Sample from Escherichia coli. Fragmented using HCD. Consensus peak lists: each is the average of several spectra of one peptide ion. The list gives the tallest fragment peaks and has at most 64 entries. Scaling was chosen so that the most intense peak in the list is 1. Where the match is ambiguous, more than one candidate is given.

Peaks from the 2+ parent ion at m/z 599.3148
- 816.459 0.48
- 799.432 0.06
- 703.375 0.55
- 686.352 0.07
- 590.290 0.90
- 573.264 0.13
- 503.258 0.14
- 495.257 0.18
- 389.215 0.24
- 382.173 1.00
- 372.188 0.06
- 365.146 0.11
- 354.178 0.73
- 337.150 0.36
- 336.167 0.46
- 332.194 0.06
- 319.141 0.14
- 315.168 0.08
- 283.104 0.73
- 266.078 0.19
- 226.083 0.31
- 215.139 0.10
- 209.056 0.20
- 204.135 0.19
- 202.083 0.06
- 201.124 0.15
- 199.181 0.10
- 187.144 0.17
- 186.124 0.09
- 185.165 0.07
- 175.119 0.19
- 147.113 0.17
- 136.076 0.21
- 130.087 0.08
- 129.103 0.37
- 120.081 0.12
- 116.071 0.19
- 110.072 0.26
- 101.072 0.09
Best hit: Q[-17.0265]NGVLISNGQGK
ID confidence: confident, 99%
Modifications: cyclisation to pyroglutamate on Q1
Formula: C50H84N16O18
Calculated mass: 1196.6150 Da
Matched intensity: 76%
Bond coverage: 10 of 11
Protein: Large ribosomal subunit assembly factor BipA (bipA, P0DTT0)
Organism: Escherichia coli
Stretches of unproven order: Q1-N2
Ion assignments:
101.072	immonium Q
129.103	y_1-H2O
130.087	y_1-NH3
147.113	y_1
186.124	y_2-H2O
201.124	int IS
202.083	int SN
204.135	y_2
209.056	b_2-NH3
226.083	b_2
266.078	b_3-NH3
283.104	b_3
315.168	y_3-NH3
332.194	y_3
354.178	a_4
365.146	b_4-NH3
372.188	y_4-NH3
382.173	b_4
389.215	y_4
495.257	b_5
503.258	y_5
573.264	y_6-NH3
590.290	y_6
686.352	y_7-NH3
703.375	y_7
799.432	y_8-NH3
816.459	y_8